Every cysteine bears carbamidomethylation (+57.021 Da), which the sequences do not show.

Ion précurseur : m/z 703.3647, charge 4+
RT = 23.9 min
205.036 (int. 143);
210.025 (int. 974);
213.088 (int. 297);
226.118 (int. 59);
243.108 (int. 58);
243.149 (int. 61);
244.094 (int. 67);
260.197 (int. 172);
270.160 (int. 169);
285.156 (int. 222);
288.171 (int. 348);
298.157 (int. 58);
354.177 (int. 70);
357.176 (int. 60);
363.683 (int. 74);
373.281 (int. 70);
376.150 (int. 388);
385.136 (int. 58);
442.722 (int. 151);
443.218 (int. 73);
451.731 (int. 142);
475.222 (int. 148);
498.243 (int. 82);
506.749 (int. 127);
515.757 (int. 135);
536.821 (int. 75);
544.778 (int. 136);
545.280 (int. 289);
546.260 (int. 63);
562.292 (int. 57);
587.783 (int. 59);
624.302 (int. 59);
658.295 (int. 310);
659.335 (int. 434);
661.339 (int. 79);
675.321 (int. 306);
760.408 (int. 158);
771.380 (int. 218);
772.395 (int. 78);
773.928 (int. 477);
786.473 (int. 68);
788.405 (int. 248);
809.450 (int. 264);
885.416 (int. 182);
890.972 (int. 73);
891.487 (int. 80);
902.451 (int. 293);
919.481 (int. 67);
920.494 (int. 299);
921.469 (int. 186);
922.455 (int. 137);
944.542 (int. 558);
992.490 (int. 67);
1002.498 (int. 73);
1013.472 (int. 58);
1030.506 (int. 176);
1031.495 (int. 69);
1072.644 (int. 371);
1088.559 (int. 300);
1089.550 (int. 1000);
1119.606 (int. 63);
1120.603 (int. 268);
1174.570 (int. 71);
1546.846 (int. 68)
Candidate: QFRENLNQYAPDYVKGTAVNELIK
Probability: 90%
Other contenders: none in contention
Formula: C126H196N34O39; Error: -3.6 ppm; Share of listed intensity explained: 50%; Bond coverage: 11 of 23; Neutral mass: 2809.430 Da
Marked peaks:
205.036 (int. 143) "unknown";
210.025 (int. 974) "unknown";
213.088 (int. 297) "int. PD";
226.118 (int. 59) "unknown";
243.108 (int. 58) "int. NQ";
243.149 (int. 61) "y4-NH3(2+)";
244.094 (int. 67) "int. EN";
260.197 (int. 172) "y2";
270.160 (int. 169) "unknown";
285.156 (int. 222) "int. AVN";
288.171 (int. 348) "unknown";
298.157 (int. 58) "unknown";
354.177 (int. 70) "unknown";
357.176 (int. 60) "int. ENL";
363.683 (int. 74) "unknown";
373.281 (int. 70) "y3";
376.150 (int. 388) "int. PDY";
385.136 (int. 58) "unknown";
442.722 (int. 151) "b7-H2O(2+)";
443.218 (int. 73) "b7-NH3(2+)";
451.731 (int. 142) "b7(2+)";
475.222 (int. 148) "int. PDYV";
498.243 (int. 82) "unknown";
506.749 (int. 127) "b8-H2O(2+)";
515.757 (int. 135) "b8(2+)";
536.821 (int. 75) "y10(2+)";
544.778 (int. 136) "unknown";
545.280 (int. 289) "unknown";
546.260 (int. 63) "unknown";
562.292 (int. 57) "unknown";
587.783 (int. 59) "unknown";
624.302 (int. 59) "unknown";
658.295 (int. 310) "b5-NH3";
659.335 (int. 434) "unknown";
661.339 (int. 79) "unknown";
675.321 (int. 306) "b5";
760.408 (int. 158) "a6";
771.380 (int. 218) "b6-NH3";
772.395 (int. 78) "unknown";
773.928 (int. 477) "y14(2+)";
786.473 (int. 68) "y7";
788.405 (int. 248) "b6";
809.450 (int. 264) "y15(2+)";
885.416 (int. 182) "b7-NH3";
890.972 (int. 73) "y16(2+)";
891.487 (int. 80) "unknown";
902.451 (int. 293) "b7";
919.481 (int. 67) "unknown";
920.494 (int. 299) "unknown";
921.469 (int. 186) "unknown";
922.455 (int. 137) "unknown";
944.542 (int. 558) "y9";
992.490 (int. 67) "unknown";
1002.498 (int. 73) "unknown";
1013.472 (int. 58) "b8-NH3";
1030.506 (int. 176) "b8";
1031.495 (int. 69) "unknown";
1072.644 (int. 371) "y10";
1088.559 (int. 300) "unknown";
1089.550 (int. 1000) "unknown";
1119.606 (int. 63) "unknown";
1120.603 (int. 268) "unknown";
1174.570 (int. 71) "unknown";
1546.846 (int. 68) "y14"

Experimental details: Cleavage enzyme: trypsin. Fragmentation was carried out by HCD, with Q Exactive HF as the instrument.